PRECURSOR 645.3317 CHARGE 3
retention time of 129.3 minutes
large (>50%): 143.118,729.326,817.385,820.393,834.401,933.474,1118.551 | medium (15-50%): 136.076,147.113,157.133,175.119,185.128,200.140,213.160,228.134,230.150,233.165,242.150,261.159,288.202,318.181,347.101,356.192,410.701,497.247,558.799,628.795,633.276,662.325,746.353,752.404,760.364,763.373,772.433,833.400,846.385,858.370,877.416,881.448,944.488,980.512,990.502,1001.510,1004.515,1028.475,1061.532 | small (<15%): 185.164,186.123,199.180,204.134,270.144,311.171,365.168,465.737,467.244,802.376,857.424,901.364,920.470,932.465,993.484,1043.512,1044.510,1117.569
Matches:
  TKC(+57.02)D(+57.02)ALAIAIGTSHGAYK	0.40
  TK(+57.02)C(+57.02)DALAIAIGTSHGAYK	0.25
  (+57.02)-TKC(+57.02)DALAIAIGTSHGAYK	0.05
Peak assignments (first sequence):
136.076 immonium Y
147.113 y1
230.150 b2
242.150 AIG internal
365.168 b6-NH3++
410.701 y8++
465.737 b8++
467.244 y9++
662.325 y6
729.326 b6-NH3
746.353 b6
763.373 y7
802.376 y8-H2O
817.385 b7
820.393 y8
933.474 y9
1001.510 b9
1004.515 y10

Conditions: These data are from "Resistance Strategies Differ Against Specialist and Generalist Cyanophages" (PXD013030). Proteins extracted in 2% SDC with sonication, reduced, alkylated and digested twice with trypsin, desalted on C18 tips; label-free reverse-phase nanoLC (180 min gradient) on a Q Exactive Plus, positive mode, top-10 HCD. Recorded for this sample: organism: Synechococcus; treatment: cyanophage infection. Cleaved with trypsin. Fragmented using HCD.